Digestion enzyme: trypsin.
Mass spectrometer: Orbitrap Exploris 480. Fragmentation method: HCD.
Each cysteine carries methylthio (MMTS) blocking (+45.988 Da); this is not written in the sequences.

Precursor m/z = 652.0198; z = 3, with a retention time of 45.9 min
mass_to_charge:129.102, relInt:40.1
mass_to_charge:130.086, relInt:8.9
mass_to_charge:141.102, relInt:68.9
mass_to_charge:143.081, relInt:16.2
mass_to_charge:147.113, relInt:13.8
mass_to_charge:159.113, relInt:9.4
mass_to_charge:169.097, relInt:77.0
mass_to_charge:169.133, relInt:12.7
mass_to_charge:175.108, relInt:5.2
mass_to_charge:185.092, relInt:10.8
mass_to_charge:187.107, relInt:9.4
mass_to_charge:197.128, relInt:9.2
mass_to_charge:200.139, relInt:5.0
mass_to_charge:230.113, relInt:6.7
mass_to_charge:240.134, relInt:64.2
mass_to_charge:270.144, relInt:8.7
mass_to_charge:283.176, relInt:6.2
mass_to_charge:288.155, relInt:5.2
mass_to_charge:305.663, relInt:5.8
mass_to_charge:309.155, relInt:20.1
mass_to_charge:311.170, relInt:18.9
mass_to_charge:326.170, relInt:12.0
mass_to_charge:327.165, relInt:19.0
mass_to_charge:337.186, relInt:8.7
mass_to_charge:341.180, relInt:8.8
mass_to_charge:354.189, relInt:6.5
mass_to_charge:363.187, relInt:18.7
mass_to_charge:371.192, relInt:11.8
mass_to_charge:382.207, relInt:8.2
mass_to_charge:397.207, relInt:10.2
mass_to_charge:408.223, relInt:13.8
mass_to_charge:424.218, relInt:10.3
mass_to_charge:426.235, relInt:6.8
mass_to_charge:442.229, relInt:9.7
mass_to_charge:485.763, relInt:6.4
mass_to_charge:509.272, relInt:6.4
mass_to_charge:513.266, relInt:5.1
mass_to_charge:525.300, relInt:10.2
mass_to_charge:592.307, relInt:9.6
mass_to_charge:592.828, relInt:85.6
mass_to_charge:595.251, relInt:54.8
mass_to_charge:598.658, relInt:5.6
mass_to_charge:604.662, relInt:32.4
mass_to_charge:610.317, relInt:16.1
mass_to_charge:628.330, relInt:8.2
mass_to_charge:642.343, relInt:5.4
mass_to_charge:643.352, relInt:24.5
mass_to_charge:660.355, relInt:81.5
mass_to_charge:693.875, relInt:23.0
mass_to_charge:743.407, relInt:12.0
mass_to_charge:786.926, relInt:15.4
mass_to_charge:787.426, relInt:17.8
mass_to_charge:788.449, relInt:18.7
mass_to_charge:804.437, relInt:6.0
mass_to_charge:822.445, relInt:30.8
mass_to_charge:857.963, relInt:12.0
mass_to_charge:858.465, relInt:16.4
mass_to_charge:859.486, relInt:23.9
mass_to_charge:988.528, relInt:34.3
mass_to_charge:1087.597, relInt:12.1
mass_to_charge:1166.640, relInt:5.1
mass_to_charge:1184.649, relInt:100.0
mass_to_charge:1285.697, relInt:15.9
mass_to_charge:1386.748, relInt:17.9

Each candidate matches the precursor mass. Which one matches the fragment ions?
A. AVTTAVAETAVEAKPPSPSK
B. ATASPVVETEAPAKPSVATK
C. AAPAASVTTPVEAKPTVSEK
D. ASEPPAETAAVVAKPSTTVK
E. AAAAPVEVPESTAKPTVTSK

C, that is, AAPAASVTTPVEAKPTVSEK.

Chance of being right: 99%
Labelled peaks:
147.113  y1
363.187  y3
660.355  y6
788.449  y7
859.486  y8
988.528  y9
1087.597  y10
1184.649  y11
592.828  y11(2+)
1285.697  y12
643.352  y12(2+)
1386.748  y13
693.875  y13(2+)
743.407  y14(2+)
786.926  y15(2+)
822.445  y16(2+)
857.963  y17(2+)
604.662  y18(3+)
143.081  b2
240.134  b3
311.170  b4
382.207  b5
129.102  y1-H2O
130.086  y1-NH3
642.343  y6-H2O
485.763  y9-H2O(2+)
1166.640  y11-H2O
787.426  b17-H2O(2+)
283.176  a4
141.102  AP-CO internal
159.113  SV-CO internal
169.097  AP internal
169.133  PV-CO internal
187.107  SV internal
197.128  PV internal
200.139  AK internal
230.113  AAS internal
270.144  SVT-H2O internal
288.155  SVT internal
326.170  PVE internal
327.165  PAAS internal
397.207  PVEA internal
426.235  EAKP internal
525.300  PVEAK internal
858.465  y17(2+) M+1